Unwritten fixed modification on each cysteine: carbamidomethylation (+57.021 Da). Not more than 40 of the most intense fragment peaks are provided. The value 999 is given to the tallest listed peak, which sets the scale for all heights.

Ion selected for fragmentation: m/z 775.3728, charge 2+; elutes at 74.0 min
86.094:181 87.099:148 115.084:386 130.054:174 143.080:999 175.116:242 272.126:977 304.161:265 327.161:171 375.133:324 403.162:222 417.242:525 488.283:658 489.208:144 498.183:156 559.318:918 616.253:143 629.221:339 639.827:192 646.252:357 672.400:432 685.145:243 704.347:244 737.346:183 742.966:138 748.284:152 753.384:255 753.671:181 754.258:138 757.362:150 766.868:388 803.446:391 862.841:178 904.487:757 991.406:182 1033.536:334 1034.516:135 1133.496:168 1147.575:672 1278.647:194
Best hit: AAEMNETMLAALER
Confidence in the match: 0.99
PTMs: none | Calculated monoisotopic mass: 1548.7276 Da | Precursor error: +2.2 ppm | Backbone bonds with an ion: 12 of 13 | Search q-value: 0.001 | Neutral mass: 1548.731 Da | Peptide ends: one end was not made by the enzyme
Matched peaks:
86.094 181 L/I immonium
87.099 148 ?
115.084 386 ?
130.054 174 ?
143.080 999 b2
175.116 242 y1
272.126 977 b3
304.161 265 y2
327.161 171 ?
375.133 324 internal EMN
403.162 222 b4
417.242 525 y3
488.283 658 y4
489.208 144 ?
498.183 156 ?
559.318 918 y5
616.253 143 ?
629.221 339 b6-NH3
639.827 192 ?
646.252 357 b6
672.400 432 y6
685.145 243 ?
704.347 244 y12^2
737.346 183 ?
742.966 138 ?
748.284 152 ?
753.384 255 ?
753.671 181 ?
754.258 138 ?
757.362 150 ?
766.868 388 parent-NH3^2
803.446 391 y7
862.841 178 ?
904.487 757 y8
991.406 182 b9
1033.536 334 y9
1034.516 135 ?
1133.496 168 b11
1147.575 672 y10
1278.647 194 ?

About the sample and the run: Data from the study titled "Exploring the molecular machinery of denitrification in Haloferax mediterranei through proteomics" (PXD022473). Species of origin: Haloferax mediterranei ATCC 33500. Peptides were produced with trypsin as the protease. Fragmentation = CID.